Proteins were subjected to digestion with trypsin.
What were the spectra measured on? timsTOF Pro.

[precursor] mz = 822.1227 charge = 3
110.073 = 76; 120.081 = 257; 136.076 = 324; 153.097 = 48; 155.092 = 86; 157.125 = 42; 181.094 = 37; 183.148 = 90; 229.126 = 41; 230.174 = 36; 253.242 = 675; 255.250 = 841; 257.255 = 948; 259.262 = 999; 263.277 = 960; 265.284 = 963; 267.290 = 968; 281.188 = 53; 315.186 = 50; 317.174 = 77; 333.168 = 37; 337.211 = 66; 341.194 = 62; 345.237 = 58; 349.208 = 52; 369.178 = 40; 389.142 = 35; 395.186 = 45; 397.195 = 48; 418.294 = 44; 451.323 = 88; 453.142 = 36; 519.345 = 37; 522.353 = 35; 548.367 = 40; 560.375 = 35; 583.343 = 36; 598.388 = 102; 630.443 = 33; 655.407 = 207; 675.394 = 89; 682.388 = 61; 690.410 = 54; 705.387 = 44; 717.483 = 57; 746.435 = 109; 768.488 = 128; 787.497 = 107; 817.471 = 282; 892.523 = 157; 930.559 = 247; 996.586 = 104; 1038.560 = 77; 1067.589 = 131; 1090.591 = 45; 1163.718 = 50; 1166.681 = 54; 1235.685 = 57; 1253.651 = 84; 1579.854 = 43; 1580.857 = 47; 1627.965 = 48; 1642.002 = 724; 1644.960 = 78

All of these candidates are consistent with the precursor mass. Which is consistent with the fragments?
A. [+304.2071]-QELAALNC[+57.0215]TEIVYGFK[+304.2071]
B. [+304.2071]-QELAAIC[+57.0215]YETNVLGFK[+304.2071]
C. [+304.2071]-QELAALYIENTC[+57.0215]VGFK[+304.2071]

The answer is B, [+304.2071]-QELAAIC[+57.0215]YETNVLGFK[+304.2071]. b and y ion matches: 7 for A, 10 for B and 7 for C.

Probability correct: 0.99
Fragment matches:
120.081	imm F
136.076	imm Y
451.323	y1
598.388	y2
655.407	y3
675.394	b3
746.435	b4
768.488	y4
817.471	b5
930.559	b6
1090.591	b7
1253.651	b8